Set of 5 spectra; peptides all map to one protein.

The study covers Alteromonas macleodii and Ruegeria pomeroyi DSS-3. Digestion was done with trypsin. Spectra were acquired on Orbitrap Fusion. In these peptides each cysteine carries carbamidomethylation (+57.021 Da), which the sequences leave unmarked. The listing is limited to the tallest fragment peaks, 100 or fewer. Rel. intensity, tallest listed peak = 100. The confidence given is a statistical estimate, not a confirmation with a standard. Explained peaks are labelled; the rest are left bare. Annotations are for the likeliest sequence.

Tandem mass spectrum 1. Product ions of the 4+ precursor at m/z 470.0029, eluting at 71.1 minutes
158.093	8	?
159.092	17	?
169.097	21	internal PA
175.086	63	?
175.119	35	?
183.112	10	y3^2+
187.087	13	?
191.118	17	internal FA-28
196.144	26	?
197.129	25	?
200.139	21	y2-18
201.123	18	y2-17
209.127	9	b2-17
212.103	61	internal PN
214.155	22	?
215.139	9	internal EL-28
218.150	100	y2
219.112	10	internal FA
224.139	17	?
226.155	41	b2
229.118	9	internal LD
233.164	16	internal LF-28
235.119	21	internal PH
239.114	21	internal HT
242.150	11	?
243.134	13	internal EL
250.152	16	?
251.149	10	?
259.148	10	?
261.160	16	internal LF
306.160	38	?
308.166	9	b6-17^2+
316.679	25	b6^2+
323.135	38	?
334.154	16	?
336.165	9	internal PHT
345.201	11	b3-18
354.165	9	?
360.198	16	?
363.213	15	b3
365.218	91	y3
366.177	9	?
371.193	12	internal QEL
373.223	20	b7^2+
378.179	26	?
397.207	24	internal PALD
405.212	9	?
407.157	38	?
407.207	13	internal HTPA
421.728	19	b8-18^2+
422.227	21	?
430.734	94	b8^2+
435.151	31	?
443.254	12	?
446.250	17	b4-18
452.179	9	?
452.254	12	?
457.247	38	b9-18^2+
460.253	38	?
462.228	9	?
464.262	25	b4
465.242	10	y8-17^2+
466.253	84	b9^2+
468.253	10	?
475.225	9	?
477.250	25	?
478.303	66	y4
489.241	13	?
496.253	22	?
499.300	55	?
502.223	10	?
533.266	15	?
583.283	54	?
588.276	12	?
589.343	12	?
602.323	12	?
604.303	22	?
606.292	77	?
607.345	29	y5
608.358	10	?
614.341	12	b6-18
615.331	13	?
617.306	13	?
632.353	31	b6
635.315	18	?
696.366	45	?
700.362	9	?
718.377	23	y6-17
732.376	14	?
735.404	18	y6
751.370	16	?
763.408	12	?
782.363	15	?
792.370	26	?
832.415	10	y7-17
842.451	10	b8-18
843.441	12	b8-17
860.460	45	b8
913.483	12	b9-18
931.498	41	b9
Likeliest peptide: KPHTPALDAPNQELFAK, 0.99

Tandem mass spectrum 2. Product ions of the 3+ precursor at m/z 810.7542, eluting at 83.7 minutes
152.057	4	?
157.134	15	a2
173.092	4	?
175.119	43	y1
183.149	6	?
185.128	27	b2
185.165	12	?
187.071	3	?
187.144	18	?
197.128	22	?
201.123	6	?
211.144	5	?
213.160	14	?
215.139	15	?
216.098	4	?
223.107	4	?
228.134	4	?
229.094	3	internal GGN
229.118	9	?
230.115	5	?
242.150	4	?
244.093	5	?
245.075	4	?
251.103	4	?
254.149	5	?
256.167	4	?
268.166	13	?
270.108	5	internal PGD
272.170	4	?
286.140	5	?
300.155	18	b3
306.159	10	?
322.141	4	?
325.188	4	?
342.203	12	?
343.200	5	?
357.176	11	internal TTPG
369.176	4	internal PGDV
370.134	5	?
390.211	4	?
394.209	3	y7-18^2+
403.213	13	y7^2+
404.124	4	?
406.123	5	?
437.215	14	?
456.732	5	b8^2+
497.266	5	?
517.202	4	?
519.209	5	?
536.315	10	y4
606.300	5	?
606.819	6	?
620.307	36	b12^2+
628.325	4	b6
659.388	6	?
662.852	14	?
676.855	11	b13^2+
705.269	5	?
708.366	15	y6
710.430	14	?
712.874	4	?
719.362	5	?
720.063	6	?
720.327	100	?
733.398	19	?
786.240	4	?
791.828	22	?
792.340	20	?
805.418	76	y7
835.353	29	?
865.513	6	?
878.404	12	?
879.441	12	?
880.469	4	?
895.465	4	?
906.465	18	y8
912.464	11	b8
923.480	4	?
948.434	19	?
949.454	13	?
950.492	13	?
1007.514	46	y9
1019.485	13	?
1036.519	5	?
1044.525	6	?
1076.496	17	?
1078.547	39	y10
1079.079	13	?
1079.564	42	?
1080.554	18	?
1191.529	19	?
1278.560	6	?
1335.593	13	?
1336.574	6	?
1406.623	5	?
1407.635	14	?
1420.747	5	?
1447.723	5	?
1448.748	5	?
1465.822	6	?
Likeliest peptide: LADEKAFHVGGNIATTPGDVVYR, 0.99

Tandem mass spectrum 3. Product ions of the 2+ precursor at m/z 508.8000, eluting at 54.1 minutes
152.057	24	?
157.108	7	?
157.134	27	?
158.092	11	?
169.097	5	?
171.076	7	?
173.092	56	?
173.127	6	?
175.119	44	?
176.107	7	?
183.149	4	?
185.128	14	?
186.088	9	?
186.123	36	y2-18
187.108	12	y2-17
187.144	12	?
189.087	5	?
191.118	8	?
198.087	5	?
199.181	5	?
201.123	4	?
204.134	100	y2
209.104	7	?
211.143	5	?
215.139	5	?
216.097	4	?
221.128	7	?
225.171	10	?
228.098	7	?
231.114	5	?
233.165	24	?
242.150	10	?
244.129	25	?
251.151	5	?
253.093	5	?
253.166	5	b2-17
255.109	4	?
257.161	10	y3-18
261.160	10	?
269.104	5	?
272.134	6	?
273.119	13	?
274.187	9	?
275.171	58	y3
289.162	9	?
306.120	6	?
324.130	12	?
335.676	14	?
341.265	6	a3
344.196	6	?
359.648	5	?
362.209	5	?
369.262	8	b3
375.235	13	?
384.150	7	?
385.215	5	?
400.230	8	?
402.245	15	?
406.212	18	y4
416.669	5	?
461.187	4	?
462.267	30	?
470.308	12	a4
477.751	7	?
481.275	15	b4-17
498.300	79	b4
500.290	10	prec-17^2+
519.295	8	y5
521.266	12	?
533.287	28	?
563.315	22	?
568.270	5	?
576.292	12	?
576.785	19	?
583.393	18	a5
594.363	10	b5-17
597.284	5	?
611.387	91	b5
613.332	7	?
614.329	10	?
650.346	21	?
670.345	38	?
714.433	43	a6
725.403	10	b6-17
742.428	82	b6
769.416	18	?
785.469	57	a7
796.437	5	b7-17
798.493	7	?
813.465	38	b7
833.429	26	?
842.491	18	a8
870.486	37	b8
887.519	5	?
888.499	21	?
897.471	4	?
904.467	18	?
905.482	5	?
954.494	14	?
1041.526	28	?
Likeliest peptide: RLVEIMAGK, 0.99
Further peaks fit a co-eluting peptide: TAALQSGQVHMINR, 3+, precursor 509.27. Ions: 173.092 b2 | 175.119 y1 | 244.129 b3 | 289.162 y2 | 402.245 y3 | 533.287 y4 | 670.345 y5 | 769.416 y6 | 897.471 y7 | 954.494 y8 | 1041.526 y9

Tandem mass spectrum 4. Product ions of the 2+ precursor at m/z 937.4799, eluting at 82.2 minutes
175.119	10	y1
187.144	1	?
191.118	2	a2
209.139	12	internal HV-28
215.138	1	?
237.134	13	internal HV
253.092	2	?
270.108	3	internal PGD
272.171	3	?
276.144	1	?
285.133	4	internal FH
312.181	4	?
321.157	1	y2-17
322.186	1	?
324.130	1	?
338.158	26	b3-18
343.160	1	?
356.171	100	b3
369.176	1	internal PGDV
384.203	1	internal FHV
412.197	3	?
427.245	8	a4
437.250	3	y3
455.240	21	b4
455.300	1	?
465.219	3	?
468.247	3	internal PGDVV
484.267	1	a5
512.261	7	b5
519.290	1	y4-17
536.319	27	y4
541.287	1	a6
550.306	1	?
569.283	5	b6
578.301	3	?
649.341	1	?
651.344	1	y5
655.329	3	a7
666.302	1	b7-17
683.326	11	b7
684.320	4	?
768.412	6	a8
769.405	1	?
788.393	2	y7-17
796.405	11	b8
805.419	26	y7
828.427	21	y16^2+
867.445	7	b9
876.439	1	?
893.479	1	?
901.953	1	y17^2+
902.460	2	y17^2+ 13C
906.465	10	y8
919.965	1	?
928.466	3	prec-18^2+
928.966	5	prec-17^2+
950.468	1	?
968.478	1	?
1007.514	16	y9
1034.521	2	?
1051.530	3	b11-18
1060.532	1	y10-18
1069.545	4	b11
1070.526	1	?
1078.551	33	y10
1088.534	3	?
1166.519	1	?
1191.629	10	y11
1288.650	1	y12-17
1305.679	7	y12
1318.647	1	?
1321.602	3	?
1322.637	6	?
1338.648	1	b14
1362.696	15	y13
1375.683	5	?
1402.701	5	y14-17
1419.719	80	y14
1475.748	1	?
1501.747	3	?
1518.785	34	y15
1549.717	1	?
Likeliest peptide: AFHVGGNIATTPGDVVYR, 0.99

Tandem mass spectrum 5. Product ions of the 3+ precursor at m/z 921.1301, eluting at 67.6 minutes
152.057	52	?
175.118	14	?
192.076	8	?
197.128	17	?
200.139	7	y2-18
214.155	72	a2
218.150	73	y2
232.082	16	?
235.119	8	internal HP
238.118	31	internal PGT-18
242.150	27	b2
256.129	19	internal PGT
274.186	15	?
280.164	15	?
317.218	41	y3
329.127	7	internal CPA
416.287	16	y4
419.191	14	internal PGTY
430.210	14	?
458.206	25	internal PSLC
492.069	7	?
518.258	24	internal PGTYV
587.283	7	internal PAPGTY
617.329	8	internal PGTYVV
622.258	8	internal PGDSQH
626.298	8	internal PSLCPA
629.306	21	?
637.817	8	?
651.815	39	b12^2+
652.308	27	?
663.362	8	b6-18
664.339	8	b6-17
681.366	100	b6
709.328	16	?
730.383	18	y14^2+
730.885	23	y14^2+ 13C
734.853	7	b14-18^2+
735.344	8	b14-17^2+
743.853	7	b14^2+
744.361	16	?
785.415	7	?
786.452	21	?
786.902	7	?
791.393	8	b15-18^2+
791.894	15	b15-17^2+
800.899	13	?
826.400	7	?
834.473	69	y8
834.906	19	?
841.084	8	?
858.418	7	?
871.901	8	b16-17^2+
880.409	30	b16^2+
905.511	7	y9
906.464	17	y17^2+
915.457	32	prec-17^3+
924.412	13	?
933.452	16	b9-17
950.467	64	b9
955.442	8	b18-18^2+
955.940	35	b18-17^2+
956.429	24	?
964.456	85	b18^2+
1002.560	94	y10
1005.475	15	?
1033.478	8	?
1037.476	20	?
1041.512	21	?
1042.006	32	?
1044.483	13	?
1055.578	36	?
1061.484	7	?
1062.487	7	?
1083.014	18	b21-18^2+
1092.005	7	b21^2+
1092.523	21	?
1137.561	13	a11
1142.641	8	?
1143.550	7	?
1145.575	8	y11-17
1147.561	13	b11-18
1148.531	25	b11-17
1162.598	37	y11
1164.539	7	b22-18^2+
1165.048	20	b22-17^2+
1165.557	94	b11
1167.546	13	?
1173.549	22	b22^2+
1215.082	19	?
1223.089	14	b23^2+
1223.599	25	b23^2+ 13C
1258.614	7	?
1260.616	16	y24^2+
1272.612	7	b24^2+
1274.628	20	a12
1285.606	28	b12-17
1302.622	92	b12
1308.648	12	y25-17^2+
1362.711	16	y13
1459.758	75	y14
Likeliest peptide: QIPARDPGDSQHPSLCPAPGTYVVAK, 0.99

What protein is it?
Poly(3-hydroxyalkanoate) polymerase (phaC, Q5LTW8, Ruegeria pomeroyi).

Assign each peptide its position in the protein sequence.
RLVEIMAGK (32-40), KPHTPALDAPNQELFAK (41-57), LADEKAFHVGGNIATTPGDVVYR (212-234), AFHVGGNIATTPGDVVYR (217-234), QIPARDPGDSQHPSLCPAPGTYVVAK (572-597).

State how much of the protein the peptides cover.
75/600 residues (12%).